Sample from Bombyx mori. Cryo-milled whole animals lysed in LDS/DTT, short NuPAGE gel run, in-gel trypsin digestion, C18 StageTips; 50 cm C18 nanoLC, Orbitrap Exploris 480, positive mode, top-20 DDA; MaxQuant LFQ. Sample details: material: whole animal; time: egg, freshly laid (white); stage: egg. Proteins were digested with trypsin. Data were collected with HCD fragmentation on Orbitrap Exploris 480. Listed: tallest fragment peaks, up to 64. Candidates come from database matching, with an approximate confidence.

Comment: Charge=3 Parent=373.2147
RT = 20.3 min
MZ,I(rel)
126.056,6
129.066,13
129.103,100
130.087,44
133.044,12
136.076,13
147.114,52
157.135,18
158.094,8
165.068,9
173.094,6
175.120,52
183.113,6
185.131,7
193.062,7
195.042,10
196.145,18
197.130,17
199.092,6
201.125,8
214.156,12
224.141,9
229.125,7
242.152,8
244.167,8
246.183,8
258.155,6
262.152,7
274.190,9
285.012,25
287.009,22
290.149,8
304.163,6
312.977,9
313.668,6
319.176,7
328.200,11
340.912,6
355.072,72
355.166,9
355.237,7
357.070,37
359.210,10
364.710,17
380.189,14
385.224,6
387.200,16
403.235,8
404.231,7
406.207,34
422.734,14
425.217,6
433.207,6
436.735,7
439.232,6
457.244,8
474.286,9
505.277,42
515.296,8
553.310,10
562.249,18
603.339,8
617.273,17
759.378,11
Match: RTEKEDLVK (99%)
Modified residues: none; Calculated mass: 1116.6139 Da; Matched intensity: 30%; Cleavages seen: 7 of 8; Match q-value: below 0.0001; Residues the ladder does not order: R1-T2
Explained peaks: 129.103 y_1-H2O; 147.114 y_1; 130.087 y_1-NH3; 387.200 b_3; 380.189 b_6++; 759.378 b_6; 359.210 a_3; 474.286 y_4; 515.296 b_4; 603.339 y_5; 246.183 y_2; 436.735 b_7++; 258.155 b_2; 313.668 b_5-H2O++